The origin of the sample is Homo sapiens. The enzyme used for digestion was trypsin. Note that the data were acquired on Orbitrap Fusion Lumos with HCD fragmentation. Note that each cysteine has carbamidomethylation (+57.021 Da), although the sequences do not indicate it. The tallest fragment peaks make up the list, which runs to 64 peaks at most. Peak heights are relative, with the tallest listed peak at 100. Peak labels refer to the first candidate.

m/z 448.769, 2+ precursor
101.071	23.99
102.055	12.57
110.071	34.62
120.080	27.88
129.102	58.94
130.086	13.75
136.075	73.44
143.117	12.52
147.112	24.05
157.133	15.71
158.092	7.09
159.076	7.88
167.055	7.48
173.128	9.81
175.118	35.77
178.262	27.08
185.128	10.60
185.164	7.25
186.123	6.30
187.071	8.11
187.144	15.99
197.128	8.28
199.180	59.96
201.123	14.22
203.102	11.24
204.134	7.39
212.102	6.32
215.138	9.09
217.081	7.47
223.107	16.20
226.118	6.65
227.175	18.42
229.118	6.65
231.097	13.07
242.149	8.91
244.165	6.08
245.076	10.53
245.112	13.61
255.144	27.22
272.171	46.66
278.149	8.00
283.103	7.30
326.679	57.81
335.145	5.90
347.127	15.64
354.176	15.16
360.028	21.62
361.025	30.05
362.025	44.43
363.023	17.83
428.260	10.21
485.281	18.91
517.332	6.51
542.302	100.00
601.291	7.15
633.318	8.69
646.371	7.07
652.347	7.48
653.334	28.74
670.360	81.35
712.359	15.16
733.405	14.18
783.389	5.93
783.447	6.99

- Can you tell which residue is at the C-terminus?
  Arginine, i.e. R.

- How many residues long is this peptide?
  Its length is 9 residues.

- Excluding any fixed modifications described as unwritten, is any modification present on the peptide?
  No.

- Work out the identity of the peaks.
  175.118 [y1 +R], 272.171 [y2 +P], 428.260 [y4 +GV], 485.281 [y5 +G], 542.302 [y6 +G], 670.360 [y7 +Q], 783.447 [y8 +L], 227.175 [b2 +LL], 158.092 [y1-17], 255.144 [y2-17], 653.334 [y7-17], 199.180 [a2], 101.071 [immonium Q]

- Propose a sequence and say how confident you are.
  {"LLQGGGVPR": 0.99}